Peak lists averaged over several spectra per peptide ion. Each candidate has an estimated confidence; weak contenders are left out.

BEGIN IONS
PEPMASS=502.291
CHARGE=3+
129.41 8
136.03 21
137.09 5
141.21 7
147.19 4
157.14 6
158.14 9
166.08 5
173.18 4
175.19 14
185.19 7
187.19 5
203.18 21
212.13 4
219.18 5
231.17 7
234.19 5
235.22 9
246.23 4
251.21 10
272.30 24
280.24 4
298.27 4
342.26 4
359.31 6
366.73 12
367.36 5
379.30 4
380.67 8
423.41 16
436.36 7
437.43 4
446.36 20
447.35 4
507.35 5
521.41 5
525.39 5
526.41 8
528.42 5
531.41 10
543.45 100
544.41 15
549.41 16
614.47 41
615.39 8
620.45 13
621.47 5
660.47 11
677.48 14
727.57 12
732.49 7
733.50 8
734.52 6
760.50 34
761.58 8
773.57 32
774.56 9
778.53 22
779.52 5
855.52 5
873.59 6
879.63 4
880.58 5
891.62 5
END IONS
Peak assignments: {"y1": 175.19, "y2": 246.23, "y3": 359.31, "y4": 446.36, "y5": 543.45, "y5 2+": 272.30, "y6": 614.47, "y7": 727.57, "b2": 251.21, "b4": 379.30, "b5": 436.36, "b6": 549.41, "b7": 620.45, "b8": 677.48, "b9": 778.53, "b10": 891.62, "y1-NH3": 158.14, "y3-NH3": 342.26, "y5-H2O": 525.39, "b6-H2O": 531.41, "b9-H2O": 760.50, "b10-H2O": 873.59, "a3": 280.24, "y4 iso1": 447.35, "y5 iso1": 544.41, "y6 iso1": 615.39, "b9-H2O iso1": 761.58, "b9 iso1": 779.52}
Suggested sequence: IHGAGLAGTLAPSLAR
Reliability: 99%
Mods: none | Theoretical neutral mass: 1503.8522 Da | Bond coverage: 13 of 15 | Order not shown by the fragments: I1-H2, G3-A4

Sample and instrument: organism=Zea mays. Fragmented by HCD. MS2 resolution: low (0.5 m/z tolerance).